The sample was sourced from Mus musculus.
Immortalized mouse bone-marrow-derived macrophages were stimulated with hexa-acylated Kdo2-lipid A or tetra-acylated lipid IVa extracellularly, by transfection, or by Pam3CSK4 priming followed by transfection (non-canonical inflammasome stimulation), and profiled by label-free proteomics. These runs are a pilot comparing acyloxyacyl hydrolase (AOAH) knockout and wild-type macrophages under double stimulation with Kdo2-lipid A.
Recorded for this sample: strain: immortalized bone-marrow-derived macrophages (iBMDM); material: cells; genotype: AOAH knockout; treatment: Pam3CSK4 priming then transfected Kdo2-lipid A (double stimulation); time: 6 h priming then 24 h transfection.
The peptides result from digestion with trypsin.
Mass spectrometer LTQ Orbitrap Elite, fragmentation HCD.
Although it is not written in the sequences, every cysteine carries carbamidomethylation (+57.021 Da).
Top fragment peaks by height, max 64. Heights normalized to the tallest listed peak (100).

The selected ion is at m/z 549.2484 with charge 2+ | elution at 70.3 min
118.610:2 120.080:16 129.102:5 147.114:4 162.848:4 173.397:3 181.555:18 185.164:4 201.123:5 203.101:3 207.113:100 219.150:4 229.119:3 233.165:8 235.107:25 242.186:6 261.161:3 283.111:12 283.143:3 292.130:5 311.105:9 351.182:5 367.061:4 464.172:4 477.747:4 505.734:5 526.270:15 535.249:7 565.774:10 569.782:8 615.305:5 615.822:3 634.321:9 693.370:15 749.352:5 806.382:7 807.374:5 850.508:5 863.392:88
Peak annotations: 147.114 [y1 +K]; 535.249 [y4 +SWD]; 634.321 [y5 +V]; 749.352 [y6 +D]; 806.382 [y7 +G]; 863.392 [y8 +G]; 505.734 [y9++ +F]; 235.107 [b2 +SF]; 292.130 [b3 +G]; 464.172 [b5 +GD]; 129.102 [y1-H2O]; 207.113 [a2]; 120.080 [imm(F)]
Assignment: SFGGDVSWDK
Assignment confidence: 0.99
Alternative assignments: n/a
Elemental formula: C49H68N12O17
Monoisotopic mass: 1096.4825 Da
Error: -0.3 ppm
Cleavages seen: 7 of 9
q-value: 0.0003
Source protein: Pescadillo homolog (Pes1, Q9EQ61)
Position in protein: 348-357
Organism: Mus musculus
Precursor neutral mass: 1096.482 Da
Order not fixed by the main ion series: S7-D9